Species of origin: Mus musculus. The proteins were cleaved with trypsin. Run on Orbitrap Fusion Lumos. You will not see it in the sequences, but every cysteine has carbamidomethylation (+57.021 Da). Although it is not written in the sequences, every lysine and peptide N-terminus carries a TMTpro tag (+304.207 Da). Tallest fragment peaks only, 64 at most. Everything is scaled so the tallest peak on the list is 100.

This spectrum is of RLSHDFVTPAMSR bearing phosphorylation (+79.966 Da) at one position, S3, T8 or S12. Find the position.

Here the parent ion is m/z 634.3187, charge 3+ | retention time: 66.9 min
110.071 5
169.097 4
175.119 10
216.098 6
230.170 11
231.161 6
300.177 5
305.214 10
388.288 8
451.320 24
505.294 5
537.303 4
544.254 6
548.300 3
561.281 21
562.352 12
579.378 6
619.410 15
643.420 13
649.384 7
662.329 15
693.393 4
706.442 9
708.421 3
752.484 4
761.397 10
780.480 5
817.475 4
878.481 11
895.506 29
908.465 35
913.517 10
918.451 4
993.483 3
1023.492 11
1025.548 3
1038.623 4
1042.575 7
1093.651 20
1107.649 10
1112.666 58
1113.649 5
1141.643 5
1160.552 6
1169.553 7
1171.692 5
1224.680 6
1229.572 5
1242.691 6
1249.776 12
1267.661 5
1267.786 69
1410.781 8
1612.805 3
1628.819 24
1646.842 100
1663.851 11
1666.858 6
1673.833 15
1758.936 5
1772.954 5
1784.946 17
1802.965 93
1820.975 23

y_7 at 761.397, y_8 at 908.465 and y_9 at 1023.492 will fit S3 but will not fit T8. A fit to y_5 at 561.281, y_6 at 662.329 and y_8 at 908.465 is obtained with S3 and not with S12. So it is S3: RLS(+79.97)HDFVTPAMSR.

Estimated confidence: 99%
Fragment ions: y_8 908.465 | b_5-H3PO4 895.506 | y_5 561.281 | y_6 662.329 | b_3-H3PO4 643.420 | y_9 1023.492 | whole tag 305.214 | y_7 761.397 | y_1 175.119 | b_10-H3PO4 1410.781 | b_6-H3PO4 1042.575 | y_10 1160.552 | b_8-H3PO4 1242.691 | y_5-NH3 544.254 | b_1 2+ 231.161 | b_4-H3PO4 780.480 | b_7-H3PO4 1141.643 | y_11-H3PO4 1229.572 | imm. H 110.071 | b_5 993.483